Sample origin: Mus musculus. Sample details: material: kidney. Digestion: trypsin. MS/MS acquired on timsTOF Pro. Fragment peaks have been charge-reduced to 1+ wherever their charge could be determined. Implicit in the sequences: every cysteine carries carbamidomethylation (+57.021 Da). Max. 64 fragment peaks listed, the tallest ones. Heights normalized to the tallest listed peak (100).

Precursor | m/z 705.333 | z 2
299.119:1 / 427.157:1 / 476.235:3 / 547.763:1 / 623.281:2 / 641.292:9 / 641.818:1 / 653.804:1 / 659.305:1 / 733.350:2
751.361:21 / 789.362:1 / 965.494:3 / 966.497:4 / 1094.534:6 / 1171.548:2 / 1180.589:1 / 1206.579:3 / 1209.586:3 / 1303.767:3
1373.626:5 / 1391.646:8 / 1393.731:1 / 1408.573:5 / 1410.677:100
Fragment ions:
427.157 b3-H2O
476.235 y4
641.292 b4-H2O
659.305 b4
733.350 y6-H2O
751.361 y6
965.494 y7
1094.534 y8
Assignment: EWEK[hydroxyisobutyryl]FQEEAK (low, 40%)
Measured neutral mass: 1408.651 Da